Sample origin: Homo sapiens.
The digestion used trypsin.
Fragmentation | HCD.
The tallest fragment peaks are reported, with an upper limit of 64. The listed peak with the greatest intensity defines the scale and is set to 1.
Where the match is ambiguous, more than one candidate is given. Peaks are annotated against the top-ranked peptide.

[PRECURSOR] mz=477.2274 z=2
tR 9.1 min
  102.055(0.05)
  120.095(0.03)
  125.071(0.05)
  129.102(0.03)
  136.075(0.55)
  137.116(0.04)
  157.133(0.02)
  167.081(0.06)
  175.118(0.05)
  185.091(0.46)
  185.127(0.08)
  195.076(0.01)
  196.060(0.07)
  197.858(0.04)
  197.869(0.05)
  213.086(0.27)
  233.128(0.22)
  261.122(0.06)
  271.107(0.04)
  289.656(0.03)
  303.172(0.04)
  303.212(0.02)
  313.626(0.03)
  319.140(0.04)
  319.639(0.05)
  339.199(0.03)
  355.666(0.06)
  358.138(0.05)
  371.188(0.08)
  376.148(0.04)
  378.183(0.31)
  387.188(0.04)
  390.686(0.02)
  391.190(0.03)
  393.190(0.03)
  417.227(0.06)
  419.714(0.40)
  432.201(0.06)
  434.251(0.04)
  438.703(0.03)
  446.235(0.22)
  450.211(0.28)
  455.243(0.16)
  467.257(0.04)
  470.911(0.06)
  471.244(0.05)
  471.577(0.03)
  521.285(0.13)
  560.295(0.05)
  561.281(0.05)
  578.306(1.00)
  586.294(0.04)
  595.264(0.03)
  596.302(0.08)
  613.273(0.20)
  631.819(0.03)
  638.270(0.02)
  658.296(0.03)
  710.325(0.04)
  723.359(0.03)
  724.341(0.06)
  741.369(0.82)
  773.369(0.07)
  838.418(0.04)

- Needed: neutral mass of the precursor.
  By the relation M = (m/z − 1.00728) × 2, M is 952.440 Da.

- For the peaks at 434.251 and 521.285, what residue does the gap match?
  They sit 87.034 apart, and that matches serine (S) (residue mass 87.032).

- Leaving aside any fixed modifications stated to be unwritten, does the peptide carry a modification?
  No, nothing to report.

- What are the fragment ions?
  {"303.212": "y2", "434.251": "y3", "521.285": "y4", "578.306": "y5", "289.656": "y5 2+", "741.369": "y6", "371.188": "y6 2+", "838.418": "y7", "419.714": "y7 2+", "213.086": "b2", "376.148": "b3", "129.102": "y1-H2O", "417.227": "y3-NH3", "560.295": "y5-H2O", "561.281": "y5-NH3", "723.359": "y6-H2O", "724.341": "y6-NH3", "195.076": "b2-H2O", "358.138": "b3-H2O", "185.091": "a2", "233.128": "int PY-CO", "261.122": "int PY", "432.201": "int GSMR", "136.075": "imm Y"}

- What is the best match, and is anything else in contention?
  DPYGSMRK
Estimated confidence: 99%

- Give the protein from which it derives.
  AT-rich interactive domain-containing protein 1A (ARID1A, O14497), residues 1231 to 1238.

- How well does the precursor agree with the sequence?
  The calculated m/z is 477.2291, so the error is -3.6 ppm.